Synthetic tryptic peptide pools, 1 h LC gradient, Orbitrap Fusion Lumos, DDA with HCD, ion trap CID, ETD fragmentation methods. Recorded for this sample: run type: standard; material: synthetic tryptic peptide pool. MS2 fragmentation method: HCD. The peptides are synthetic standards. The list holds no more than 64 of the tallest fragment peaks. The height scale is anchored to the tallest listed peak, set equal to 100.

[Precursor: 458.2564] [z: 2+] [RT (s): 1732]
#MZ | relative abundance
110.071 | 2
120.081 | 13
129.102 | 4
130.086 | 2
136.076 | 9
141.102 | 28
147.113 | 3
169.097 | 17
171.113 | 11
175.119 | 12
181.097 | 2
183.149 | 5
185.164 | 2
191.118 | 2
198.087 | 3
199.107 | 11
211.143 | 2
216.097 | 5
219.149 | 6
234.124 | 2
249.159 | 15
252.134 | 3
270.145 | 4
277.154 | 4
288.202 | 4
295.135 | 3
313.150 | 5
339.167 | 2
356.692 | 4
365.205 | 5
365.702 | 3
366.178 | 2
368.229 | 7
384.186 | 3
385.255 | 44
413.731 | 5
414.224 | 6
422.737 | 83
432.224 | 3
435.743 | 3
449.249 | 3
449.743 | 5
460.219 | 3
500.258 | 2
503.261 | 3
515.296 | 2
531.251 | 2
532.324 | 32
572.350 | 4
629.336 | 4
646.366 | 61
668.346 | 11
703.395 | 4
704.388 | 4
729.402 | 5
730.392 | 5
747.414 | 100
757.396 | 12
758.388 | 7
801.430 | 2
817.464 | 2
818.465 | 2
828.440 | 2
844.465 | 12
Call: APTNFPLR
Conf.: 99%
Could also be: none found
Calculated mass: 914.4974 Da
Order not fixed by the main ion series: none
Annotation: 120.081 is imm. F; 141.102 is a2; 169.097 is b2; 171.113 is PT-CO internal; 175.119 is y1; 181.097 is PT-H2O internal; 183.149 is PL-CO internal; 198.087 is TN-H2O internal; 199.107 is PT internal; 211.143 is PL internal; 216.097 is TN internal; 252.134 is b3-H2O; 270.145 is b3; 288.202 is y2; 295.135 is PTN-H2O internal; 313.150 is PTN internal; 365.205 is y6-H2O²⁺; 365.702 is y6-H2O²⁺ 13C; 366.178 is b4-H2O; 368.229 is y3-NH3; 384.186 is b4; 385.255 is y3; 413.731 is y7-H2O²⁺; 414.224 is y7-NH3²⁺; 422.737 is y7²⁺; 449.249 is parent-H2O²⁺; 449.743 is parent-NH3²⁺; 460.219 is PTNF internal; 503.261 is a5; 515.296 is y4-NH3; 531.251 is b5; 532.324 is y4; 629.336 is y5-NH3; 646.366 is y5; 729.402 is y6-H2O; 730.392 is y6-NH3; 747.414 is y6; 844.465 is y7